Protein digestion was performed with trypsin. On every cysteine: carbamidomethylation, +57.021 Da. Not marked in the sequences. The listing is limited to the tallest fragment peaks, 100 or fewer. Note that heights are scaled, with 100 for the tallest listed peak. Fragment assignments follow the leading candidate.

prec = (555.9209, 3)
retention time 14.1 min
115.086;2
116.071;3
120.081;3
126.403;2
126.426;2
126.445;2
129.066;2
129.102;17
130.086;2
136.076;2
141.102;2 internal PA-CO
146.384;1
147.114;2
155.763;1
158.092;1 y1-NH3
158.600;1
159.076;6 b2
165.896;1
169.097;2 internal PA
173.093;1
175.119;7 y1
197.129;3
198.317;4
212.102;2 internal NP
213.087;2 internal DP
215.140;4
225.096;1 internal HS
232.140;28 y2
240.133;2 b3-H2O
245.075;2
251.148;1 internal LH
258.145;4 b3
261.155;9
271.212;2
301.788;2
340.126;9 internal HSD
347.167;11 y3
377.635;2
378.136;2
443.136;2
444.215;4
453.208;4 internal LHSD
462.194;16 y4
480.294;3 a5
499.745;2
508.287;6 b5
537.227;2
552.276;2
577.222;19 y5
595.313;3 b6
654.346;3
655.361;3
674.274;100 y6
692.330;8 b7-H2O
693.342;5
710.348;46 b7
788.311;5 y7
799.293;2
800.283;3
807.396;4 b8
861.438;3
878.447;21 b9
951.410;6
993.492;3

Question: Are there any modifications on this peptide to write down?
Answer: No.

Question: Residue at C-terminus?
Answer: Arginine, i.e. R.

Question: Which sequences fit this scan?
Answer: SAVLHSDPANPDDDGR
Match probability: 0.99

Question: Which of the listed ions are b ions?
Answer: b2, b3, b5, b6, b7, b8 and b9.

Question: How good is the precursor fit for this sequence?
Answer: The calculated m/z comes out at 555.9203, for an error of +1.1 ppm.

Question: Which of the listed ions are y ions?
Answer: y1, y2, y3, y4, y5, y6 and y7.

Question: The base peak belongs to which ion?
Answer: m/z 674.274: y6, the last 6 residues (PDDDGR), charge 1+.